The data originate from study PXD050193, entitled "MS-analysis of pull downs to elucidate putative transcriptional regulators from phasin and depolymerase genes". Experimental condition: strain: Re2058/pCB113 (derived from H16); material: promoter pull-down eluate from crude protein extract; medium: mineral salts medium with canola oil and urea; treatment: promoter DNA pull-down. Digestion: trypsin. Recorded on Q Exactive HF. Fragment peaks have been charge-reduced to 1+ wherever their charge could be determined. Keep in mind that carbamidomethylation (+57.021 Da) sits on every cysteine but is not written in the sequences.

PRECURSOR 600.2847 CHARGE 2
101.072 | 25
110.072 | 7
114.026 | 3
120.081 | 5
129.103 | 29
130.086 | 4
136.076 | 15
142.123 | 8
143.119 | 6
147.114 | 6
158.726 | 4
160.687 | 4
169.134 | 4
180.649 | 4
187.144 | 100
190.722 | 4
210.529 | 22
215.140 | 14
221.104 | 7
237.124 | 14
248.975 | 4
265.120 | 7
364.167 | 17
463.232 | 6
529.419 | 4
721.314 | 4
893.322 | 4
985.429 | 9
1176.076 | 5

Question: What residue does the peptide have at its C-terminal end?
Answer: K = lysine.

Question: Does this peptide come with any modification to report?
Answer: The answer is no.

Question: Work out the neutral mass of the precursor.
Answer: 1198.555 Da [(m/z − 1.00728) × 2].

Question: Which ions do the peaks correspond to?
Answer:
mz,ion
147.114,y1+
364.167,y3+
463.232,y4+
721.314,y6+
985.429,y8+
215.140,b2+
129.103,y1-H2O+
130.086,y1-NH3+
187.144,a2+
237.124,TY-CO internal
265.120,TY internal
136.076,Imm-Y

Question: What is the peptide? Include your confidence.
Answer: TITYEEVCGK (0.99)

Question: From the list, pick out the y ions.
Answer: y1, y3, y4, y6 and y8.